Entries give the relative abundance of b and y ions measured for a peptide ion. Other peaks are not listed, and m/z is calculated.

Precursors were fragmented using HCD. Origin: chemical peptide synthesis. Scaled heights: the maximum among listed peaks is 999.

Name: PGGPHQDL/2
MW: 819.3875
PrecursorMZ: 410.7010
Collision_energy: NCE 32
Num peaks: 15
132.102 430 y_1
155.081 301 b_2
212.103 354 b_3
223.611 301 b_5++
247.129 193 y_2
287.640 419 b_6++
309.156 161 b_4
345.154 752 b_7++
375.187 161 y_3
446.215 945 b_5
512.246 279 y_4
609.299 269 y_5
666.321 140 y_6
689.300 140 b_7
723.342 999 y_7

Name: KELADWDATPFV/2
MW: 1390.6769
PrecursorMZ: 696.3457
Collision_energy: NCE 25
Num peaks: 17
118.086 20 y_1
265.155 50 y_2
362.207 999 y_3
371.229 20 b_3
442.266 30 b_4
463.255 60 y_4
515.746 30 b_9++
557.293 40 b_5
564.272 80 b_10++
637.806 60 b_11++
649.319 10 y_6
743.372 50 b_6
835.398 10 y_7
858.399 30 b_7
929.436 60 b_8
1030.484 679 b_9
1274.605 30 b_11

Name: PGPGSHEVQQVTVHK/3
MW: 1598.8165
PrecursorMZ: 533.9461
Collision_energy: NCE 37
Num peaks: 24
147.113 420 y_1
155.081 659 b_2
267.127 360 b_6++
284.172 999 y_2
309.156 60 b_4
331.648 739 b_7++
381.182 150 b_8++
383.240 240 y_3
396.188 70 b_5
445.212 250 b_9++
484.288 450 y_4
509.241 300 b_10++
533.247 280 b_6
583.356 280 y_5
602.825 160 y_10++
662.289 360 b_7
711.415 200 y_6
723.378 260 y_13++
751.889 370 y_14++
761.358 210 b_8
839.473 170 y_7
889.416 190 b_9
938.542 230 y_8
1067.584 80 y_9

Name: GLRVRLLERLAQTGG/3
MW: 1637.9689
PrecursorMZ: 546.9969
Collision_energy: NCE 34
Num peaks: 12
133.061 999 y_2
171.113 163 b_2
234.108 604 y_3
291.695 604 b_5++
327.214 116 b_3
469.301 720 b_8++
639.412 651 b_11++
656.888 302 y_12++
702.389 163 y_7
831.432 139 y_8
944.516 93 y_9
1057.600 139 y_10

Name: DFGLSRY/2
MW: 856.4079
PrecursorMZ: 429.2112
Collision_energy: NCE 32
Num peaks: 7
182.081 20 y_1
263.103 90 b_2
320.124 50 b_3
338.182 20 y_2
425.214 200 y_3
538.298 110 y_4
595.320 999 y_5

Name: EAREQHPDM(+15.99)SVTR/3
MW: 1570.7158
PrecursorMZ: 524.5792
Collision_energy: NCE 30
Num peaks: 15
175.119 75 y_1
376.178 245 b_6++
411.195 999 y_7++
462.267 75 y_4
479.724 19 y_8++
482.218 151 b_8++
486.231 75 b_4
543.753 19 y_9++
555.735 19 b_9++
609.302 132 y_5
614.289 151 b_5
699.309 38 b_12++
724.329 151 y_6
751.348 735 b_6
821.382 226 y_7

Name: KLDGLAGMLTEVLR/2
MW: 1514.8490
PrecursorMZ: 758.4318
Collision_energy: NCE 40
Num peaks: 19
175.119 749 y_1
242.186 162 b_2
288.203 118 y_2
357.213 147 b_3
387.271 235 y_3
414.235 29 b_4
516.314 59 y_4
527.319 73 b_5
598.356 73 b_6
617.362 162 y_5
730.446 235 y_6
786.418 59 b_8
861.486 147 y_7
918.508 778 y_8
989.545 999 y_9
1102.629 147 y_10
1159.650 676 y_11
1274.677 676 y_12
1387.761 206 y_13

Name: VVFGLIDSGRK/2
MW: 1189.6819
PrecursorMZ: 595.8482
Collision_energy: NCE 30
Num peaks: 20
147.113 120 y_1
199.144 390 b_2
338.193 20 y_6++
346.213 40 b_3
360.235 20 y_3
394.735 60 y_7++
403.234 90 b_4
423.246 130 y_8++
447.267 200 y_4
496.780 999 y_9++
516.318 70 b_5
546.314 170 y_10++
562.294 310 y_5
675.378 390 y_6
744.429 20 b_7
788.462 110 y_7
845.484 400 y_8
992.552 619 y_9
1044.584 20 b_10
1091.621 20 y_10

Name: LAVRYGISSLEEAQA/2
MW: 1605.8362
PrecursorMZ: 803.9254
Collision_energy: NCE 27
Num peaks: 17
185.128 154 b_2
218.114 692 y_2
289.151 269 y_3
440.298 154 b_4
474.269 77 b_9++
530.811 77 b_10++
595.332 423 b_11++
659.854 730 b_12++
695.372 269 b_13++
759.402 192 b_14++
773.467 538 b_7
860.499 230 b_8
947.531 346 b_9
1060.615 730 b_10
1189.658 884 b_11
1318.700 884 b_12
1389.737 999 b_13

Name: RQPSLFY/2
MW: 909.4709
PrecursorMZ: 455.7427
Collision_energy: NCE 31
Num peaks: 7
182.081 579 y_1
235.130 40 b_4++
285.167 110 b_2
329.150 150 y_2
469.252 210 b_4
582.336 999 b_5
729.404 500 b_6